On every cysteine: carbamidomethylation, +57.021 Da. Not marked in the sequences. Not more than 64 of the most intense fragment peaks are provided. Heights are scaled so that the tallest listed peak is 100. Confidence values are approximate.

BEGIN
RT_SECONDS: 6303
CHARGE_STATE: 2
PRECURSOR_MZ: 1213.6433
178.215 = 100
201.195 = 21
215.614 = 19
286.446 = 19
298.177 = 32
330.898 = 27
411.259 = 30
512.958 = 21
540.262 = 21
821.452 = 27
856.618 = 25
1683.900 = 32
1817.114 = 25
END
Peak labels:
298.177,b(3)
411.259,b(4)
821.452,y(7)
1683.900,y(16)
Candidates:
- SPILSSSASTSTLSSAKPFMSLVK | low, 60%
- another sequence or form | low, 40%
Measured neutral mass: 2425.272 Da

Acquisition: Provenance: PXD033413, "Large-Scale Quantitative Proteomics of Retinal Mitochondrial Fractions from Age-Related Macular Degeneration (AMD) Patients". Sample: Homo sapiens. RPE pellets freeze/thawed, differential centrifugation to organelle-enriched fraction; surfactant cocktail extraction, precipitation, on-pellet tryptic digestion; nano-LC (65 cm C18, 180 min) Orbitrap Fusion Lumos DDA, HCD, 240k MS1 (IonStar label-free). The sample: material: retinal pigment epithelium, organelle-enriched fraction; clinical group: no AMD (Minnesota Grading System stage 1). Proteolysis: trypsin. Acquisition was done on Orbitrap Fusion Lumos.